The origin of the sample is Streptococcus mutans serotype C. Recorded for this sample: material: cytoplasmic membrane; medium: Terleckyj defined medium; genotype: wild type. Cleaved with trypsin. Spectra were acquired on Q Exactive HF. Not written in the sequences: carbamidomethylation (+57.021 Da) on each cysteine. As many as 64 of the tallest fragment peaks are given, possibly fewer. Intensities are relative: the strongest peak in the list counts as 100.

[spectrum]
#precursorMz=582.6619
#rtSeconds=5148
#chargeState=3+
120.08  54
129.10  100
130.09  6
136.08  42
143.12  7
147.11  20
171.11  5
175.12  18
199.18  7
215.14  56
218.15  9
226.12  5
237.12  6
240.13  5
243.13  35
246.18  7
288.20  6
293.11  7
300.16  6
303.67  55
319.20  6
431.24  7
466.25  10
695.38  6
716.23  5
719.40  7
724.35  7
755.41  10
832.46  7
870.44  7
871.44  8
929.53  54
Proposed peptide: IEELGFKPLTDALTAK
Confidence: 90%
Share of listed intensity explained: 62%
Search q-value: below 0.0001
Organism: Streptococcus mutans
Precursor neutral mass: 1744.964 Da
Residues the ladder does not order: I1-E2, E3-K7, T10-L13
Peak annotations: 147.11 -> y1, 218.15 -> y2, 319.20 -> y3, 719.40 -> y7, 832.46 -> y8, 929.53 -> y9, 243.13 -> b2, 129.10 -> y1-18, 130.09 -> y1-17, 215.14 -> a2, 143.12 -> LG-28 internal, 171.11 -> LG internal, 120.08 -> Imm-F